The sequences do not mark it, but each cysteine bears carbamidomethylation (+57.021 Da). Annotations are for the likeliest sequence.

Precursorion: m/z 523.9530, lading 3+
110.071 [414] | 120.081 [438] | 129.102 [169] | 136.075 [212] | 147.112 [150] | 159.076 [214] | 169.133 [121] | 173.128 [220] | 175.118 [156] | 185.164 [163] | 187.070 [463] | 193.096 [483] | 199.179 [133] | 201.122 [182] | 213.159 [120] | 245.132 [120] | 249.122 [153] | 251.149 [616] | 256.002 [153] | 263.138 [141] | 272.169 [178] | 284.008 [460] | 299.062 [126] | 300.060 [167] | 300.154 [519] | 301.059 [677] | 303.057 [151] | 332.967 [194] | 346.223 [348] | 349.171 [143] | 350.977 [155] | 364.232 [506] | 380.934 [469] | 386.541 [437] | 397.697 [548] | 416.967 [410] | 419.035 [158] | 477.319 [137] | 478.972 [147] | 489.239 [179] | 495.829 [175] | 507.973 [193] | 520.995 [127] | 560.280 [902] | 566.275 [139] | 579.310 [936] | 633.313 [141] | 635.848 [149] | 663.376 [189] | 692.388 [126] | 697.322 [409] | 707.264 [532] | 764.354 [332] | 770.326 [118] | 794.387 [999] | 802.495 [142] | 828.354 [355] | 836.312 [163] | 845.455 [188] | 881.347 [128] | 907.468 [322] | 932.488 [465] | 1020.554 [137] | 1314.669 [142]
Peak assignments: 794.39 [y7], 579.31 [y10 2+], 560.28 [y5], 397.70 [y7 2+], 300.15 [b3], 364.23 [internal LLH], 187.07 [b2], 110.07 [imm. H], 907.47 [y8], 159.08 [a2], 663.38 [b6], 489.24 [y4], 175.12 [y1], 635.85 [y11 2+], 349.17 [y6 2+], 1020.55 [y9], 477.32 [internal LLHL], 692.39 [y12 2+]
Call: DALLHLLPHAQEGR
Probability correct: 99%
Theoretical neutral mass: 1568.8423 Da | Intensity explained: 38% | Cleavages seen: 10 of 13 | Protein's organism: Homo sapiens | Order not shown by the fragments: D1-A2, Q11-G13

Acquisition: Sample species: Homo sapiens. Spectra were acquired by HCD fragmentation.